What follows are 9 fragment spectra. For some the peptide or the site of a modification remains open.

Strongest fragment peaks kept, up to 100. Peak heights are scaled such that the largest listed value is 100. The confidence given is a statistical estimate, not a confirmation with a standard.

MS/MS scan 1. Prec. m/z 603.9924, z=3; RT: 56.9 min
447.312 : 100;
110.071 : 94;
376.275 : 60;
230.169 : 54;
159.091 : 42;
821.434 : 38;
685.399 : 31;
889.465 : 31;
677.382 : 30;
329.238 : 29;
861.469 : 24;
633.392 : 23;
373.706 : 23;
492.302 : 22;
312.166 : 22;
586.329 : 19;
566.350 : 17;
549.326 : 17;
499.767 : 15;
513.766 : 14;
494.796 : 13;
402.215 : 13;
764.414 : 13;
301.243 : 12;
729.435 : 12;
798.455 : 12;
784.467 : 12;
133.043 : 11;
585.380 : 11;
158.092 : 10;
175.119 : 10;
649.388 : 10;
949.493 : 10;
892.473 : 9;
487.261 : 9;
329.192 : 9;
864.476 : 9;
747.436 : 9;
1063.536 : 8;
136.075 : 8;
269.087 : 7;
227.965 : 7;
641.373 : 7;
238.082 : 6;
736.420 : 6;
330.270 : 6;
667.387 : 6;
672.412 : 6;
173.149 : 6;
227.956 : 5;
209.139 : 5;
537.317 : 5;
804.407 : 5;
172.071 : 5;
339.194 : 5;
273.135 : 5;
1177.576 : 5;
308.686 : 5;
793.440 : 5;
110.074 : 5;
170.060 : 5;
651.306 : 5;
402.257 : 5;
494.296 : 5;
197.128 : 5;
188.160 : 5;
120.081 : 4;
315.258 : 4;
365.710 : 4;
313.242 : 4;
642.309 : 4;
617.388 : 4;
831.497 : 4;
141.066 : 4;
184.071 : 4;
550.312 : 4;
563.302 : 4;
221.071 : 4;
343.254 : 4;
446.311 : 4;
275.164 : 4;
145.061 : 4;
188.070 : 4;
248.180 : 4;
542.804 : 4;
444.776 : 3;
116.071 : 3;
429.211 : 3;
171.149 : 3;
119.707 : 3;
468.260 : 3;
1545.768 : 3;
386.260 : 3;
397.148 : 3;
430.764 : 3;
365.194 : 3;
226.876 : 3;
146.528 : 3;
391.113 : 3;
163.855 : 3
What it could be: {"[TMT6plex]-VYGQSGAGNNWAK[TMT6plex]": 0.99}
Cleavage: one end was not made by the enzyme
Fragment assignments:
376.275: y1
447.312: y2
633.392: y3
747.436: y4
861.469: y5
329.238: b1
492.302: b2
549.326: b3
677.382: b4
764.414: b5
821.434: b6
892.473: b7
949.493: b8
1063.536: b9
1177.576: b10
308.686: y3-NH3^2
365.710: y4-NH3^2
804.407: b6-NH3
301.243: a1
649.388: a4
736.420: a5
793.440: a6
864.476: a7
145.061: internal-SG
172.071: internal-GN
136.075: Y immonium
159.091: W immonium
230.169: cleaved tag

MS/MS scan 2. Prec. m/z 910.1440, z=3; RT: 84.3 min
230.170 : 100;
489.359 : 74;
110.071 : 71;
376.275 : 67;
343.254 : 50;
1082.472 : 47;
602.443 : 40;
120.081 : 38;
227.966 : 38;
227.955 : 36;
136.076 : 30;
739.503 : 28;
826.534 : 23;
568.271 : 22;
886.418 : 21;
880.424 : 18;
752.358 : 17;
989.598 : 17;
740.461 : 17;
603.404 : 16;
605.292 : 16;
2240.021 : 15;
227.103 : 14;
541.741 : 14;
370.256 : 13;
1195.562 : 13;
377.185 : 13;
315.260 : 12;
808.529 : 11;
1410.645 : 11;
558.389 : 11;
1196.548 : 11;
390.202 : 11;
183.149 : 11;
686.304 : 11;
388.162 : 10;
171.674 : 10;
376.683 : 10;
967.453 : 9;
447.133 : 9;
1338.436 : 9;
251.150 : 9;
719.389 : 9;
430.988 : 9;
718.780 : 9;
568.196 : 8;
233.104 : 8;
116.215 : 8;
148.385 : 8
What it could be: {"[TMT6plex]-C[Carbamidomethyl]TNFQSDIVDSEIYSHLLK[TMT6plex] picked at isotope +1": 0.99}
Fragment assignments:
376.275: y1
489.359: y2
602.443: y3
739.503: y4
370.256: y4^2
826.534: y5
989.598: y6
390.202: b1
605.292: b3
752.358: b4
880.424: b5
967.453: b6
1082.472: b7
1195.562: b8
808.529: y5-H2O
251.150: internal-HL
388.162: internal-YSH
110.071: H immonium
120.081: F immonium
136.076: Y immonium
230.170: cleaved tag

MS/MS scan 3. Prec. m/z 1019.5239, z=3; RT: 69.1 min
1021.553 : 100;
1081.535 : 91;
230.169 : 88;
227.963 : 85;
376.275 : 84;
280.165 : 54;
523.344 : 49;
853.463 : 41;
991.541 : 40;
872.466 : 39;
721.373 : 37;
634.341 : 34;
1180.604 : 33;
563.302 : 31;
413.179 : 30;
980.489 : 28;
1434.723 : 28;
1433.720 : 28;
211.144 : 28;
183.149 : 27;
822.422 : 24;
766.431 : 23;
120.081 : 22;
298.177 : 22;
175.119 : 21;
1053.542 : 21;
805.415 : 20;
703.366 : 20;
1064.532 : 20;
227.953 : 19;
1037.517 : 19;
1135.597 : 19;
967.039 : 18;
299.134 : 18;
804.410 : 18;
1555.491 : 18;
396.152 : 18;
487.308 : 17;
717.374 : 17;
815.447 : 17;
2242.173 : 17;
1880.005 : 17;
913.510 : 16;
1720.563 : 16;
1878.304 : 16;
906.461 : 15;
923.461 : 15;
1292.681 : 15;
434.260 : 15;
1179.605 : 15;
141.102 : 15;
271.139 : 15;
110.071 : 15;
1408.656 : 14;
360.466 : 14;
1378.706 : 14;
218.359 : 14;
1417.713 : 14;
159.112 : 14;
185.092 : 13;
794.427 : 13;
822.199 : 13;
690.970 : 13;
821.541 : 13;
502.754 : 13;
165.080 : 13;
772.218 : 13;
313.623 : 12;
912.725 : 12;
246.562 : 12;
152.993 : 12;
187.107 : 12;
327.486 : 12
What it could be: {"[TMT6plex]-GFEASTTGTPLSVGSPSNNPASNEFK[TMT6plex] picked at isotope +2": 0.99}
Taxon: Drosophila melanogaster
Fragment assignments:
376.275: y1
523.344: y2
766.431: y4
853.463: y5
1021.553: y7
1135.597: y8
1433.720: y11
434.260: b2
563.302: b3
634.341: b4
721.373: b5
822.422: b6
923.461: b7
980.489: b8
1081.535: b9
1378.706: b12
703.366: b5-H2O
804.410: b6-H2O
794.427: a6
1053.542: a9
280.165: internal-PLS-H2O
298.177: internal-PLS
299.134: internal-PSN
413.179: internal-PSNN
120.081: F immonium
230.169: cleaved tag
805.415: b6-H2O M+1
1434.723: y11 M+1

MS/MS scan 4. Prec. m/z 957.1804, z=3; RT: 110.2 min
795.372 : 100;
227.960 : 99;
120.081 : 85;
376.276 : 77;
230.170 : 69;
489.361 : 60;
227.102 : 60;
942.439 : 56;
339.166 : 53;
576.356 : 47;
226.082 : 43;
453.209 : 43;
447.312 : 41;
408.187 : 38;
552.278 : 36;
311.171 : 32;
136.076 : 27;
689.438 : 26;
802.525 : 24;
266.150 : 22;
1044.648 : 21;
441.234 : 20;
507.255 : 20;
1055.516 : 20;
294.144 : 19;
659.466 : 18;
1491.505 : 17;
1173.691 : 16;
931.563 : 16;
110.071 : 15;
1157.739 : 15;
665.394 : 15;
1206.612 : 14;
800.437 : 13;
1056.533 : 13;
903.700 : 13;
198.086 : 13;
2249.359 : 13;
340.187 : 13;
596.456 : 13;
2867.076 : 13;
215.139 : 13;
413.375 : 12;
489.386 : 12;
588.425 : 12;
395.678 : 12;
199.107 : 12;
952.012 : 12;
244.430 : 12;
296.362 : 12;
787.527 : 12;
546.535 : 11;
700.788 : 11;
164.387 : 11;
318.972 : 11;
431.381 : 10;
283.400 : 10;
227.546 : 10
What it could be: {"[TMT6plex]-SAYEDFLSQLVDVN[Deamidated]GDVQAVLK[TMT6plex]": 0.80, "[TMT6plex]-SAYEDFLSQ[Deamidated]LVDVNGDVQAVLK[TMT6plex]": 0.05, "anything else": 0.15}
Fragment assignments (best match):
376.276: y1
489.361: y2
588.425: y3
659.466: y4
787.527: y5
795.372: b5
942.439: b6
1055.516: b7
120.081: F immonium
136.076: Y immonium
230.170: cleaved tag

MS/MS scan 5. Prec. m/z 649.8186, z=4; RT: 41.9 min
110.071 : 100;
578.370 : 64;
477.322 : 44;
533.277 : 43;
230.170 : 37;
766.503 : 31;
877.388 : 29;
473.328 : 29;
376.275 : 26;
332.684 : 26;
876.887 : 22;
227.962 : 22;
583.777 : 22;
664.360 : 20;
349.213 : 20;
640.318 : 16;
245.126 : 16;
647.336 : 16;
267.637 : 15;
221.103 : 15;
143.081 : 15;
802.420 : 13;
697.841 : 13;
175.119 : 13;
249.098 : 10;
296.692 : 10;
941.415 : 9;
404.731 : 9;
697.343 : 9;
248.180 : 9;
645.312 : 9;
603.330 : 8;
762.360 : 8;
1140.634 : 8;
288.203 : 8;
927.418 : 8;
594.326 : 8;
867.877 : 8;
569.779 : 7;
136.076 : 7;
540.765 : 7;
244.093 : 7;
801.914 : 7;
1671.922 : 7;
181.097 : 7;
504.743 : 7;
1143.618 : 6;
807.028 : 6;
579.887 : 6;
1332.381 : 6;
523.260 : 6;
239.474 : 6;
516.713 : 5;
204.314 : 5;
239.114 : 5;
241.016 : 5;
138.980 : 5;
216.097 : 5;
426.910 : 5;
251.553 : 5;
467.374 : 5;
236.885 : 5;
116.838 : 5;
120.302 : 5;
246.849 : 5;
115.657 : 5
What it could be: {"[TMT6plex]-YRDPC[Carbamidomethyl]SASLNEDDQHTTK[TMT6plex] picked at isotope +1": 0.98}
Taxon: Drosophila melanogaster
Fragment assignments:
376.275: y1
477.322: y2
578.370: y3
664.360: b3
332.684: b3^2
504.743: b6^2
583.777: b8^2
640.318: b9^2
697.343: b10^2
876.887: b13^2
349.213: y4-H2O^2
647.336: b3-NH3
867.877: b13-H2O^2
645.312: precursor-NH3^4
216.097: internal-NE-CO
221.103: internal-HT-H2O
239.114: internal-HT
244.093: internal-NE
110.071: H immonium
136.076: Y immonium
230.170: cleaved tag
697.841: b10^2 M+1
877.388: b13^2 M+1

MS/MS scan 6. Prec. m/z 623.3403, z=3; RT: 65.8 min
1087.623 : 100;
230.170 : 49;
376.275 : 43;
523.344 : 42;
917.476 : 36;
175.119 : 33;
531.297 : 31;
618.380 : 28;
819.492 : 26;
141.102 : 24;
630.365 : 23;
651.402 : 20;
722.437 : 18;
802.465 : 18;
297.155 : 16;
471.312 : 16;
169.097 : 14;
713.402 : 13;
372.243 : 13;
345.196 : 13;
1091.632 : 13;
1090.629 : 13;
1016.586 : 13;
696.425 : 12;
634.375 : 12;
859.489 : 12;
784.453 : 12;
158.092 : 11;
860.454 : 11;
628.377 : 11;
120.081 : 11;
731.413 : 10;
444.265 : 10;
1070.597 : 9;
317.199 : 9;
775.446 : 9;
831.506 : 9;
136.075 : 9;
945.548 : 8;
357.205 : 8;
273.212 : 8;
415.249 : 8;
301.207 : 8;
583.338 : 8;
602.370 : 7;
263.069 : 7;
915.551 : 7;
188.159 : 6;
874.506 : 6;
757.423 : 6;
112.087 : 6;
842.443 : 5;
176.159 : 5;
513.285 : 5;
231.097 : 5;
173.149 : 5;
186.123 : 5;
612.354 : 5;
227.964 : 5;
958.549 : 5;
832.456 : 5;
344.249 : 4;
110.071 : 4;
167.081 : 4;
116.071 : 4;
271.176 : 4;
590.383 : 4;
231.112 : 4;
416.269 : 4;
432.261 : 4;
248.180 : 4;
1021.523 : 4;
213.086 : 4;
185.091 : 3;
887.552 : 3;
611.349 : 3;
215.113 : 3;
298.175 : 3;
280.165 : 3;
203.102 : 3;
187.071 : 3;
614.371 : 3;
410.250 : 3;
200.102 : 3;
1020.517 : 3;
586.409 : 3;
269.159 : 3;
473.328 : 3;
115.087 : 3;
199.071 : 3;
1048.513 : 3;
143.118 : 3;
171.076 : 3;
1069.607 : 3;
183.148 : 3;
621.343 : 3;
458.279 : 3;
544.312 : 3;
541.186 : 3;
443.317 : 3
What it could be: {"[TMT6plex]-DVSVTEGMPAQFK[TMT6plex] picked at isotope +1": 0.99}
Fragment assignments:
376.275: y1
523.344: y2
651.402: y3
722.437: y4
819.492: y5
410.250: y5^2
345.196: b1
444.265: b2
531.297: b3
630.365: b4
731.413: b5
860.454: b6
917.476: b7
1048.513: b8
634.375: y3-NH3
802.465: y5-NH3
513.285: b3-H2O
612.354: b4-H2O
713.402: b5-H2O
842.443: b6-H2O
317.199: a1
416.269: a2
602.370: a4
832.456: a6
1020.517: a8
297.155: internal-PAQ
120.081: F immonium
230.170: cleaved tag
1021.523: a8 M+1

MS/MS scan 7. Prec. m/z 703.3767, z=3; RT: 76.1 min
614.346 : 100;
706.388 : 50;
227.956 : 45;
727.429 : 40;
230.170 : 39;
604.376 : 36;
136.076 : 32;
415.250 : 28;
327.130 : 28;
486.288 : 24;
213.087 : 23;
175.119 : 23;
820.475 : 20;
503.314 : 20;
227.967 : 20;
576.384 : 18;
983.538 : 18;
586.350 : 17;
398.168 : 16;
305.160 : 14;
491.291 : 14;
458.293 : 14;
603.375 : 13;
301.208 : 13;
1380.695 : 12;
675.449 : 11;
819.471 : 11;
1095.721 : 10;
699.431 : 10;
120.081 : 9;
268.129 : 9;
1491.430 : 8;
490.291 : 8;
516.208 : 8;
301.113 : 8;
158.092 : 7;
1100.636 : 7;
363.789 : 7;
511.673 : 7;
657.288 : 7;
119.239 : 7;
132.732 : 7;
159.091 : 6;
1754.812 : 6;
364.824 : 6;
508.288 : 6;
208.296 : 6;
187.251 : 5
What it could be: {"[TMT6plex]-ANAQIPDNAYLPTSVFR picked at isotope +2": 0.50, "[TMT6plex]-ANAQIPDN[Deamidated]AYLPTSVFR picked at isotope +1": 0.50}
Either deamidation, or the instrument picked a heavier isotope.
Fragment assignments (best match):
175.119: y1
508.288: y4
706.388: y6
819.471: y7
301.208: b1
415.250: b2
486.288: b3
614.346: b4
727.429: b5
158.092: y1-NH3
305.160: y2-NH3
458.293: a3
586.350: a4
699.431: a5
213.087: internal-PD
301.113: internal-DNA
327.130: internal-PDN
398.168: internal-PDNA
120.081: F immonium
136.076: Y immonium
230.170: cleaved tag
820.475: y7 M+1

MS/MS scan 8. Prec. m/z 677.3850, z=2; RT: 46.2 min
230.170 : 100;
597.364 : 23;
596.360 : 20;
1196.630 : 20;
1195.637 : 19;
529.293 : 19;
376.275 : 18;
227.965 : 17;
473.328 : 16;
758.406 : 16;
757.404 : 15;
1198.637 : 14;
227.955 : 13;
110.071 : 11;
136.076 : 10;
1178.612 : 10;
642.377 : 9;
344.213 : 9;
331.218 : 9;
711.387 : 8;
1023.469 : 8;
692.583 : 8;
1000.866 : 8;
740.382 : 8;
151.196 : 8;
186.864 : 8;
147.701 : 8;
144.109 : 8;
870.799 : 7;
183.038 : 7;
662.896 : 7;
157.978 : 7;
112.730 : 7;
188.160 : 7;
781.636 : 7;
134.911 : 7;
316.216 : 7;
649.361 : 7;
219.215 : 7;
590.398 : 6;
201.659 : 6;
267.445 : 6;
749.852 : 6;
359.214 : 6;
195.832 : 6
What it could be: {"[TMT6plex]-NGQIDGYK[TMT6plex] picked at isotope +1": 0.99}
Fragment assignments:
376.275: y1
596.360: y3
711.387: y4
344.213: b1
529.293: b3
642.377: b4
757.404: b5
740.382: b5-NH3
316.216: a1
136.076: Y immonium
230.170: cleaved tag
597.364: y3 M+1
758.406: b5 M+1

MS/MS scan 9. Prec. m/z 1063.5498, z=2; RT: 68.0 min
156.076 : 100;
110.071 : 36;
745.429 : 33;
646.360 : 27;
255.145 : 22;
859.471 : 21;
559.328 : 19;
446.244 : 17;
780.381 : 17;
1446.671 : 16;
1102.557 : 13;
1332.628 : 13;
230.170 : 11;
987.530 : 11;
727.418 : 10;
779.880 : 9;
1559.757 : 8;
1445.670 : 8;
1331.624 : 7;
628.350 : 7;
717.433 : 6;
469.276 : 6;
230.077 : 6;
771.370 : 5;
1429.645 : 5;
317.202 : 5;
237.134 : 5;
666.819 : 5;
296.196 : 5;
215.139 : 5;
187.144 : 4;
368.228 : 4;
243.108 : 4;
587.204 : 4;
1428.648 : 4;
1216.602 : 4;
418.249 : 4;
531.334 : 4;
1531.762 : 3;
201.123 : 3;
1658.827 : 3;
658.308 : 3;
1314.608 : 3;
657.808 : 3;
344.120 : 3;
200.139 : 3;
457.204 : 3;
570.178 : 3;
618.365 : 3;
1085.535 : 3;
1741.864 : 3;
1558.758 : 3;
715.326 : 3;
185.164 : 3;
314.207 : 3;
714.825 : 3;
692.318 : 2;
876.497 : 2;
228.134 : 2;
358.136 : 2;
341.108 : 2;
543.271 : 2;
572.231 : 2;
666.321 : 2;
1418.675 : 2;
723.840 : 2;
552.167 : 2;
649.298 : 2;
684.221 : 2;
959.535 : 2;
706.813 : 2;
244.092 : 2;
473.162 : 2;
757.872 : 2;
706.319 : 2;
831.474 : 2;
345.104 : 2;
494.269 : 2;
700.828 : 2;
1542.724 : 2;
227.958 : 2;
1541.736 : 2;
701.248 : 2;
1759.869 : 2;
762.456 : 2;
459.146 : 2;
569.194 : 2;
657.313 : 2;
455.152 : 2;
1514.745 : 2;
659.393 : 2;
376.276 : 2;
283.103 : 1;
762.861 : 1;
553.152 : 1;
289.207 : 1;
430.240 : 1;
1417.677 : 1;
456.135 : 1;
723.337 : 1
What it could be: {"[TMT6plex]-SELSVNQDNDNLVTLVH": 0.99}
Taxon: Drosophila melanogaster
Cleavage: one end was not made by the enzyme
Fragment assignments:
156.076: y1
255.145: y2
368.228: y3
469.276: y4
317.202: b1
446.244: b2
559.328: b3
646.360: b4
745.429: b5
859.471: b6
987.530: b7
1102.557: b8
1216.602: b9
1331.624: b10
1445.670: b11
1558.758: b12
237.134: y2-H2O
628.350: b4-H2O
727.418: b5-H2O
1085.535: b8-NH3
1314.608: b10-NH3
1428.648: b11-NH3
1541.736: b12-NH3
289.207: a1
418.249: a2
531.334: a3
618.365: a4
717.433: a5
831.474: a6
959.535: a7
1417.677: a11
187.144: internal-TL-CO
200.139: internal-NL-CO
201.123: internal-LS
215.139: internal-TL
228.134: internal-NL
230.077: internal-DN
243.108: internal-NQ
244.092: internal-QD
296.196: internal-LVT-H2O
314.207: internal-LVT
344.120: internal-NDN
345.104: internal-DND
358.136: internal-NQD
457.204: internal-VNQD
459.146: internal-DNDN
473.162: internal-QDND
110.071: H immonium
230.170: cleaved tag
1418.675: a11 M+1
1429.645: b11-NH3 M+1

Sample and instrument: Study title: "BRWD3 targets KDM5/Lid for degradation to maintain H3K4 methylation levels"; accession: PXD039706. Sample source (organism): Drosophila melanogaster. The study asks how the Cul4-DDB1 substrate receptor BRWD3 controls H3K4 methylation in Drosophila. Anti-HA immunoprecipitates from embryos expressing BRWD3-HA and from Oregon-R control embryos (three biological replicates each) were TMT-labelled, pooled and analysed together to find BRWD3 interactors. The sample: material: embryos; time: 18-24 h after egg laying; extract: anti-HA immunoprecipitation; mixed conditions: BRWD3-HA IP and Oregon-R control IP, 3 replicates each. enzyme=trypsin. Fragmentation by HCD; spectra measured on Orbitrap Fusion.